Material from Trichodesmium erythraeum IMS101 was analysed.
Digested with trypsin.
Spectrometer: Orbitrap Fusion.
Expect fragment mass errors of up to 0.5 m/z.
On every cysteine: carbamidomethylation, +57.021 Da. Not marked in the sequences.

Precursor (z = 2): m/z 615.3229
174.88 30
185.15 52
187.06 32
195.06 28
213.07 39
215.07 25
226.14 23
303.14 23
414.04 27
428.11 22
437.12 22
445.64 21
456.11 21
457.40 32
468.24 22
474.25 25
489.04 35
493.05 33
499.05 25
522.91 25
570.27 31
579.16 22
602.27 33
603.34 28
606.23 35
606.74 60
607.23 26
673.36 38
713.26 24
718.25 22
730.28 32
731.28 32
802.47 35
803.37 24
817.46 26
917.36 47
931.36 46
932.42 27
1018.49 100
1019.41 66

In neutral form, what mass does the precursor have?
First m/z − 1.00728, then × 2: 1228.631 Da.

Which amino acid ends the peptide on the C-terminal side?
Arginine (R)

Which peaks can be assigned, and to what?
174.88 y1 +R, 303.14 y2 +Q, 489.04 y3 +W, 602.27 y4 +I, 730.28 y5 +Q, 817.46 y6 +S, 931.36 y7 +N, 522.91 y8(2+) +L, 713.26 y5-NH3 or a7, 606.23 precursor-H2O(2+), 932.42 y7 M+1

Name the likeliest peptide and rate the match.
{"QGLNSQIWQR": 0.99}

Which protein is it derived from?
Peptidase S13, D-Ala-D-Ala carboxypeptidase C (Tery_4430, Q10WF7), residues 203 to 212.

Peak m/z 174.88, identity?
For m/z 174.88, the assignment is y1: the last residue (R), charge 1+.

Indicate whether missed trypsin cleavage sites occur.
It has none.